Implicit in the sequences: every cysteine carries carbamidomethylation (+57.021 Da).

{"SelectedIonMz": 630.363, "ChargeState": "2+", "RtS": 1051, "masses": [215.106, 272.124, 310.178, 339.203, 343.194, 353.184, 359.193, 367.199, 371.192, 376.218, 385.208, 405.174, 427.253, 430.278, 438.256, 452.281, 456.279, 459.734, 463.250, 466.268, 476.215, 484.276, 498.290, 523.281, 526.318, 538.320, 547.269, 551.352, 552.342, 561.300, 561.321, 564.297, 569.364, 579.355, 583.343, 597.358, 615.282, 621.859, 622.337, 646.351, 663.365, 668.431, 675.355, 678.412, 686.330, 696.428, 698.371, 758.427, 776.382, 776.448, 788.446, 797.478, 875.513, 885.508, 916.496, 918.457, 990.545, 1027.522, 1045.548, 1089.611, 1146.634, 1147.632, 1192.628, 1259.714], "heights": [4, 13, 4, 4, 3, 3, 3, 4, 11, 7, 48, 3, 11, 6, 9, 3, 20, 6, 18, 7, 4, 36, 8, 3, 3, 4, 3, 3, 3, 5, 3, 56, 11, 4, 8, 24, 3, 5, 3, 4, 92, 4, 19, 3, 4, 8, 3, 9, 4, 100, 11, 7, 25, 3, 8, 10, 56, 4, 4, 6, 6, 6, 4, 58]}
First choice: LGVDVLVTSTQK (confidence 99%)
Explained intensity: 77%
Protein match: Alanine--glyoxylate transaminase (Amuc_0703, B2UQ05)
Location: 176-187
Peak labels: 272.124 -> GVD internal; 359.193 -> y3-NH3; 367.199 -> b4-H2O; 371.192 -> GVDV internal; 376.218 -> y3; 385.208 -> b4; 427.253 -> VDVL internal; 456.279 -> a5; 463.250 -> y4; 466.268 -> b5-H2O; 484.276 -> b5; 547.269 -> y5-NH3; 564.297 -> y5; 569.364 -> a6; 597.358 -> b6; 663.365 -> y6; 668.431 -> a7; 678.412 -> b7-H2O; 696.428 -> b7; 776.448 -> y7; 797.478 -> b8; 875.513 -> y8; 990.545 -> y9; 1089.611 -> y10; 1146.634 -> y11; 1147.632 -> y11 iso1; 1259.714 -> p

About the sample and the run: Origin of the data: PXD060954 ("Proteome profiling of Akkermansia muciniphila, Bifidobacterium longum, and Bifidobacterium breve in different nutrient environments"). The sample was sourced from Akkermansia muciniphila ATCC BAA-835. Conditions of this sample: strain: ATCC BAA-835; treatment: monoculture; medium: BHI base medium; material: cell pellet; time: 24 h. The proteins underwent trypsin digestion. Mass spectrometer used: timsTOF Pro.